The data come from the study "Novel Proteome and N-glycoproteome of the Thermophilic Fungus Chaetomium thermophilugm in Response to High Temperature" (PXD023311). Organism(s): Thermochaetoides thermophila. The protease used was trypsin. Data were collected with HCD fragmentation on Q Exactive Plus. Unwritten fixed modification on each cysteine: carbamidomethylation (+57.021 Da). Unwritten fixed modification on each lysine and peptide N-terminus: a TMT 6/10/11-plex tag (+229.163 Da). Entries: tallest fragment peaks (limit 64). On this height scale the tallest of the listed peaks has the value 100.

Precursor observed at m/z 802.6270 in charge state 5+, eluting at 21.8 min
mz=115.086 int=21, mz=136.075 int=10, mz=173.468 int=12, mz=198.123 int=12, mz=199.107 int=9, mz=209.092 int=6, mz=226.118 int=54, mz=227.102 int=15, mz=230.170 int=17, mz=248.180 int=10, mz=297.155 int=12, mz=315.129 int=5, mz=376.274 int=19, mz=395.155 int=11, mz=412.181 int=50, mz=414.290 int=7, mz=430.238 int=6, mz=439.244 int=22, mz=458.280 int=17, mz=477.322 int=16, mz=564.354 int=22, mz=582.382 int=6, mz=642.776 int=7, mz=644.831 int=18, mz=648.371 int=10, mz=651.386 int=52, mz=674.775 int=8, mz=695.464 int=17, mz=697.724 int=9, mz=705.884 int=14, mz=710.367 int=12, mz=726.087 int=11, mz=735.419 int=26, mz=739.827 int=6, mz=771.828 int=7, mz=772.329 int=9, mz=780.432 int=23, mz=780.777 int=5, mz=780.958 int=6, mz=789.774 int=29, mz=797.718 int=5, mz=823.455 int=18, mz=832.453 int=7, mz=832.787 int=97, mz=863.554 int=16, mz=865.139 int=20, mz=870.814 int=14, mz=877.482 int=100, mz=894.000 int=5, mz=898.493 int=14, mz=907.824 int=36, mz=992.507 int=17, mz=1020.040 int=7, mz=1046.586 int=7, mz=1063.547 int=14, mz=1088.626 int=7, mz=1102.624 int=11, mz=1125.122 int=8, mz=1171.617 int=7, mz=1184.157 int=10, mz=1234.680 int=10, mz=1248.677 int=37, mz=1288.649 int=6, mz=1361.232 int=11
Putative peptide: LDHDKLDDSARPVLGLYEPQPQADPESSTK
Confidence: secure
Mods: only the fixed ones | Molecular formula: C167[13C]12H285N42[15N]3O58 | Calculated mass: 4008.1049 Da | Precursor mass error: -1.6 ppm | Share of listed intensity explained: 76% | Backbone bonds with an ion: 18 of 29 | Measured neutral mass: 4008.099 Da
Peaks accounted for:
136.08  imm(Y)
198.12  internal PQ-CO
199.11  internal EP-CO
209.09  internal EP-H2O
226.12  internal PQ
227.10  internal EP
230.17  cleaved tag
297.16  internal PQA
315.13  internal QAD
376.27  y1
412.18  internal PQAD
430.24  y6-H2O++
439.24  y6++
458.28  b2
477.32  y2
564.35  y3
644.83  y10++
648.37  b7++
651.39  y4
697.72  b15+++
705.88  b8++
710.37  b4
735.42  b16+++
780.43  y5
789.77  b17+++
832.79  b18+++
865.14  b19+++
877.48  y6
907.82  b20+++
992.51  y7
1063.55  y8
1102.62  b16++
1184.16  b17++
1248.68  b18++
1288.65  y10
1361.23  b20++